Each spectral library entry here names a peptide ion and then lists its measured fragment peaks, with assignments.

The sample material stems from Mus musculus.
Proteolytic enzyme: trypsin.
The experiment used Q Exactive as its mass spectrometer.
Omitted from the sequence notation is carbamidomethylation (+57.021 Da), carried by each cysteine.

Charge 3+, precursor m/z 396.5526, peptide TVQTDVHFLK
84.045	15	Imm-Q-NH3
84.082	19	Imm-K-NH3
86.097	100	Imm-L/I
88.040	4	Imm-D
101.072	20	Imm-Q
110.072	22	Imm-H
120.081	48	Imm-F
128.107	6	?
129.103	23	y1-H2O
130.087	11	y1-NH3
136.076	8	?
143.118	5	?
147.113	16	y1
173.129	83	a2
175.119	14	?
187.145	5	?
197.129	4	?
201.124	12	b2
204.135	7	y3++
233.165	13	FL-CO internal
251.102	5	?
260.197	5	y2
261.160	4	FL internal
285.134	4	HF internal
317.218	8	?
319.173	6	?
332.194	4	?
364.188	5	?
407.265	6	y3
424.267	6	?
425.264	5	?
432.258	6	?
485.758	6	y8-NH3++
530.306	4	?
544.325	4	y4
564.245	6	?
579.326	14	?
592.347	7	?
593.362	6	?
680.391	12	?
Certainty: 0.99

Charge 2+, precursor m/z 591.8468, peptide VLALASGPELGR
84.045	7	Imm-E-H2O
84.082	26	?
86.097	100	Imm-L/I
102.056	7	Imm-E
110.072	9	?
120.081	16	?
129.103	43	?
136.076	53	?
147.113	7	?
157.134	20	LA-CO internal
175.120	19	y1
185.129	23	LA internal
185.165	57	a2
191.084	5	?
207.113	33	?
213.160	74	b2
233.128	9	?
235.108	12	?
239.177	5	?
256.166	8	ALA internal
261.124	7	?
284.197	49	b3
298.213	7	LAL internal
304.129	8	?
322.140	10	?
345.225	8	y3
355.234	7	?
405.211	5	?
518.294	6	?
571.321	14	y5
619.341	22	?
628.343	27	y6
715.375	52	y7
732.425	19	?
786.411	56	y8
863.466	8	?
895.530	9	?
899.494	24	y9
950.499	31	?
970.533	34	y10
Certainty: 0.99

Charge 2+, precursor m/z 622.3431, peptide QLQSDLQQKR
86.097	63	Imm-L/I
101.072	100	a1
110.072	12	?
120.081	13	?
129.066	13	?
129.102	47	?
130.087	11	?
147.113	29	?
175.119	90	y1
196.145	60	?
197.129	76	?
201.124	11	?
214.156	58	a2
224.140	43	b2-H2O
225.124	31	b2-NH3
242.150	37	b2
257.161	21	QK internal
258.145	21	?
275.171	9	?
276.134	27	?
303.214	20	y2
353.181	40	b3-NH3
388.220	10	?
422.241	34	?
431.273	21	y3
490.243	10	?
493.261	29	y8-NH3++
502.275	10	?
508.252	35	?
557.342	93	?
558.601	10	?
559.307	64	?
605.321	29	?
613.340	69	parent-H2O++
672.415	52	y5
767.264	9	?
787.439	33	y6
874.473	84	y7
985.508	11	y8-NH3
1002.530	55	y8
Certainty: 0.99